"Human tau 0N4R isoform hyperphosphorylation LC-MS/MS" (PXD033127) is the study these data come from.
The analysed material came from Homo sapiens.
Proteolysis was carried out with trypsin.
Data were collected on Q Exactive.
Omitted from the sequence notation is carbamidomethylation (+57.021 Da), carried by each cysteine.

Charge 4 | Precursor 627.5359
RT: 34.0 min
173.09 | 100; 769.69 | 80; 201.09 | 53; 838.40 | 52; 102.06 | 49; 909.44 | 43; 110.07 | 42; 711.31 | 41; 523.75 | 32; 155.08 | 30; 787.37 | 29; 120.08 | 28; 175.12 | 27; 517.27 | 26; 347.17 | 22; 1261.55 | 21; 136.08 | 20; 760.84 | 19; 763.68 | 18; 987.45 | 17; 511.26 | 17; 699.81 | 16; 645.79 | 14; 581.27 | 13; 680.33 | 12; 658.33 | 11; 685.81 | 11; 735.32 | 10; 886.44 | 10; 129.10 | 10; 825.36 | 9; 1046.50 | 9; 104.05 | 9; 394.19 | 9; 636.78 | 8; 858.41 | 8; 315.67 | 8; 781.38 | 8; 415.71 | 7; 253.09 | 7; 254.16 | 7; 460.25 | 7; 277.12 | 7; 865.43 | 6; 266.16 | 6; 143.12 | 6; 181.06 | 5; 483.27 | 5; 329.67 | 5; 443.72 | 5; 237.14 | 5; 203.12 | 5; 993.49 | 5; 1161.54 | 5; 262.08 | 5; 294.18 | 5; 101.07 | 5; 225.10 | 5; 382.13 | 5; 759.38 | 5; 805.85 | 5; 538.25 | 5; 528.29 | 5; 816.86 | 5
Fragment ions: y1 at 175.12 | y3 at 347.17 | y4 at 460.25 | y5 at 517.27 | y6 at 680.33 | y7 at 781.38 | y8 at 838.40 | y9 at 909.44 | y10 at 1046.50 | y10(2+) at 523.75 | y11(2+) at 581.27 | y12(2+) at 645.79 | y13(2+) at 711.31 | y14(2+) at 760.84 | y15(2+) at 825.36 | y20(3+) at 769.69 | b2 at 201.09 | b7 at 858.41 | b8 at 987.45 | y12-18(2+) at 636.78 | a2 at 173.09 | internal DH-28 at 225.10 | internal DH at 253.09 | internal PR at 254.16 | internal EF at 277.12 | internal EDH at 382.13 | internal EPRQ at 511.26 | internal PRQEF at 658.33 | internal PRQEFE at 787.37 | imm. Q at 101.07 | imm. E at 102.06 | imm. M at 104.05 | imm. H at 110.07 | imm. F at 120.08 | imm. Y at 136.08
What it could be: {"AEPRQEFEVMEDHAGTYGLGDR": "99%"}
Molecular formula: C106H159N31O38S
Calculated mass: 2506.1183 Da
Share of listed intensity explained: 77%
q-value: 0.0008
Protein match: Microtubule-associated protein tau (MAPT, P10636)
Taxon: Homo sapiens